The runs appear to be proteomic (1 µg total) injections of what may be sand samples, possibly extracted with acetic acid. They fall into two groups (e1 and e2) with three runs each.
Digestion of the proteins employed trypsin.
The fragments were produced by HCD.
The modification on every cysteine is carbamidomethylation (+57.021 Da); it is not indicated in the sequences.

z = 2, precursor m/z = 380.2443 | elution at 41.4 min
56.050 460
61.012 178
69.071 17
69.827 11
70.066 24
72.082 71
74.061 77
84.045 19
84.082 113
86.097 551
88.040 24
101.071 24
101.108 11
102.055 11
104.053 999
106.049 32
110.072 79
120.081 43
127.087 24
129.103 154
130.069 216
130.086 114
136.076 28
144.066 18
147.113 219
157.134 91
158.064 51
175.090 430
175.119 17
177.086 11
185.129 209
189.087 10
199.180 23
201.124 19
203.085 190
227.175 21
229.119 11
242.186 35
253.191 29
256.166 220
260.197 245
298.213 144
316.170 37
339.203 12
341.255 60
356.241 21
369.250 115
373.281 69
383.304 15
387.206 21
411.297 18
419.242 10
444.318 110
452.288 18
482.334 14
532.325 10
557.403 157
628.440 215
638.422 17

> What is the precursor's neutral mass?
Computed: 758.474 Da. Method: (m/z − 1.00728) × 2.

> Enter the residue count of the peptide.
It contains 7 residues.

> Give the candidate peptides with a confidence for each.
  MALAILK - 99%

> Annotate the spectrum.
- immonium K-17, 84.082
- immonium L/I, 86.097
- immonium K, 101.108
- immonium M, 104.053
- y1-18, 129.103
- y1-17, 130.086
- y1, 147.113
- internal AL-28, 157.134
- a2, 175.090
- internal AL, 185.129
- internal IL-28, 199.180
- b2, 203.085
- internal IL, 227.175
- y2-18, 242.186
- internal ALA, 256.166
- y2, 260.197
- internal LAI, 298.213
- b3, 316.170
- internal ALAI, 369.250
- y3, 373.281
- b4, 387.206
- internal LAIL, 411.297
- y4, 444.318
- y5, 557.403
- y6, 628.440